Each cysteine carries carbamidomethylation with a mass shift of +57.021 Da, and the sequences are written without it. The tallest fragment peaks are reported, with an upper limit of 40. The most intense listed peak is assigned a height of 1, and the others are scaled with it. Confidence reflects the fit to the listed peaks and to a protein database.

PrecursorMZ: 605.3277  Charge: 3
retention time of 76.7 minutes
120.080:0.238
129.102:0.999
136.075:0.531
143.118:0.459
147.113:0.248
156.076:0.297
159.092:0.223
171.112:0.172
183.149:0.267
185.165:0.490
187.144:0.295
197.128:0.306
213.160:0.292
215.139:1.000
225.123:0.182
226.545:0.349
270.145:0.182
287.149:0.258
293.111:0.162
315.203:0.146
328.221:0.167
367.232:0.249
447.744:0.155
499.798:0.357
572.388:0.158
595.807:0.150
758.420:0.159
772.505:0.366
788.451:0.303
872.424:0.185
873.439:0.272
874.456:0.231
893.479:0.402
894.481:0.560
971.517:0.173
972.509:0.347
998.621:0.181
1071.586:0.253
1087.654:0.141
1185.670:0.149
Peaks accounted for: [(120.080, "F immonium"), (136.075, "Y immonium"), (270.145, "b3-H2O"), (572.388, "y5"), (772.505, "y7"), (1087.654, "y10")]
Plausible peptides:
* SSIYEFDTVSLGVIKR [tentative]
Neutral mass: 1812.961 Da

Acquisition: This one is from Fervidobacterium pennivorans DSM 9078. Sample details: strain: DSM 9078; genome: CP003260. For digestion, trypsin was used. Measurements were performed with Orbitrap Exploris 480 as the instrument.